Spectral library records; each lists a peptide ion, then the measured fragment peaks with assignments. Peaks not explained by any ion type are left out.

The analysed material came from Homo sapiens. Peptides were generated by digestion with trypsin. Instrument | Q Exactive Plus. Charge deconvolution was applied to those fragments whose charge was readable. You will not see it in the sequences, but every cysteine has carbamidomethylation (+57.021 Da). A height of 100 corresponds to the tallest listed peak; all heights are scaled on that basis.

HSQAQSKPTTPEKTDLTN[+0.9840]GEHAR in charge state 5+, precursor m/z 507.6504
110.072 20 imm(H)
192.111 7 y3²⁺
246.159 4 y2
342.658 4 y6²⁺
383.218 20 y3
424.201 8 b4
449.725 12 y8²⁺
504.049 59 p-H2O⁵⁺
504.252 48 p-NH3⁵⁺
504.452 31 p-NH3⁵⁺ 13C
569.281 100 y5
589.958 18 y16³⁺
639.282 6 b6
684.313 11 y6
728.031 4 y20³⁺
785.376 7 y14²⁺
1048.523 14 b10-H2O
1114.520 23 y10
1468.712 36 y13
1767.865 11 y16
1965.966 24 b18
Match probability: 99%